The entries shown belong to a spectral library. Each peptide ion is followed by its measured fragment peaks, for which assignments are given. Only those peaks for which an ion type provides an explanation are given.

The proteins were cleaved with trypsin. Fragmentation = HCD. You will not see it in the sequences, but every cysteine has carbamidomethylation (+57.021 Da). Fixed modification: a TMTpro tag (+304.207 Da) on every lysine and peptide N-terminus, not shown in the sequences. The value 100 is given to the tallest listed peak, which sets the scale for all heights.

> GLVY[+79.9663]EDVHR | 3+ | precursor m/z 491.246
(110.071 m/z, 13) "imm(H)"
(175.118 m/z, 26) "y1"
(206.125 m/z, 5) "y3++"
(216.041 m/z, 59) "imm(Y(ph))"
(305.212 m/z, 32) "tag ion"
(312.176 m/z, 20) "y2"
(362.234 m/z, 47) "b1"
(411.244 m/z, 27) "y3"
(447.322 m/z, 23) "a2"
(475.317 m/z, 100) "b2"
(526.270 m/z, 24) "y4"
(546.391 m/z, 6) "a3"
(574.385 m/z, 58) "b3"
(637.302 m/z, 8) "y5-H2O"
(655.312 m/z, 29) "y5"
(817.413 m/z, 8) "b4"
(880.329 m/z, 7) "y6-H2O"
(898.339 m/z, 42) "y6"
(997.407 m/z, 5) "y7"
(1061.479 m/z, 8) "b6"
Confidence: secure

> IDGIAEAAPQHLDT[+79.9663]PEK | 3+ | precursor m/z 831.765
(110.071 m/z, 21) "imm(H)"
(201.086 m/z, 4) "int AE"
(226.117 m/z, 8) "int PQ"
(251.148 m/z, 5) "int HL"
(305.212 m/z, 11) "tag ion"
(363.175 m/z, 8) "int PQH"
(366.175 m/z, 4) "int HLD"
(390.302 m/z, 4) "a1"
(418.296 m/z, 14) "b1"
(451.317 m/z, 28) "y1"
(533.322 m/z, 21) "b2"
(563.311 m/z, 11) "y7-H3PO4++"
(580.359 m/z, 5) "y2"
(590.343 m/z, 11) "b3"
(591.285 m/z, 7) "int PQHLD"
(612.300 m/z, 7) "y7++"
(675.431 m/z, 5) "a4"
(675.866 m/z, 20) "y9-H3PO4++"
(677.411 m/z, 100) "y3"
(703.427 m/z, 24) "b4"
(704.377 m/z, 22) "b11++"
(724.855 m/z, 9) "y9++"
(760.447 m/z, 26) "y4-H3PO4"
(760.919 m/z, 12) "b12++"
(774.463 m/z, 20) "b5"
(799.104 m/z, 62) "precursor-H3PO4+++"
(818.431 m/z, 21) "b13++"
(825.758 m/z, 5) "precursor-H2O+++"
(859.950 m/z, 41) "b14-H3PO4++"
(875.474 m/z, 31) "y5-H3PO4"
(903.504 m/z, 27) "b6"
(931.993 m/z, 4) "y15-H3PO4++"
(973.449 m/z, 4) "y5"
(974.541 m/z, 37) "b7"
(988.557 m/z, 10) "y6-H3PO4"
(1045.578 m/z, 73) "b8"
(1086.532 m/z, 5) "y6"
(1125.612 m/z, 5) "y7-H3PO4"
(1270.686 m/z, 19) "b10"
(1350.723 m/z, 9) "y9-H3PO4"
Confidence: secure